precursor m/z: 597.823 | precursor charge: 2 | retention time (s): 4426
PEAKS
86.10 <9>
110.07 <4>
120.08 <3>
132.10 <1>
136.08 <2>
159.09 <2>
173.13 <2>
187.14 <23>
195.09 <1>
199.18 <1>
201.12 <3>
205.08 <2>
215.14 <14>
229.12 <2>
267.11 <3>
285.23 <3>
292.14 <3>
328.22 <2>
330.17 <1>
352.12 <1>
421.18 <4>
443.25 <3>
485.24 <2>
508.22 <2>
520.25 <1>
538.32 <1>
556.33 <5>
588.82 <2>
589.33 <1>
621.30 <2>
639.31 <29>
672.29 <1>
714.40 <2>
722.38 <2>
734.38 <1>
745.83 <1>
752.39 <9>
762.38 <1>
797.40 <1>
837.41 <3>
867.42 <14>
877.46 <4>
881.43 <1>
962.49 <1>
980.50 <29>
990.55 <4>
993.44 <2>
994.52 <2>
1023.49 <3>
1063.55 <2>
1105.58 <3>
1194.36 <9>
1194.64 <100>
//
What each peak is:
y1 132.10
y4 485.24
y6 639.31
y7 752.39
y8 867.42
y9 980.50
b2 215.14
b3 328.22
b4 443.25
b5 556.33
b10 1063.55
y2-H2O 201.12
y3-H2O 330.17
y6-H2O 621.30
y7-H2O 734.38
y9-H2O 962.49
b5-H2O 538.32
a2 187.14
p-H2O++ 588.82
p 1194.64
internal GH 195.09
internal ID 229.12
internal HE 267.11
internal PGH 292.14
internal PGHE 421.18
internal PGHES 508.22
Imm-L/I 86.10
Imm-H 110.07
Proposed peptide: TLIDLPGHESL (confidence 99%)
PTMs: none; Formula: C53H87N13O18; Monoisotopic mass: 1193.6292 Da; Cleavages seen: 6 of 10; Source protein: Signal recognition particle receptor subunit beta (SRPRB, Q9Y5M8); Residues: 114-124; Protein's organism: Homo sapiens; Order not shown by the fragments: T1-L2, P6-G7, H8-S10

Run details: In terms of species, the sample is from Homo sapiens. Recorded for this sample: run type: fraction series; strain: SK-N-MC expressing HLA-A*02:01; material: cells; health: Ewing sarcoma; treatment: untreated; extract: HLA class I peptides (bb7.2 immunoprecipitation); fraction: 5. These peptides were analyzed without prior protease digestion. Measurements were performed with Orbitrap Fusion as the instrument.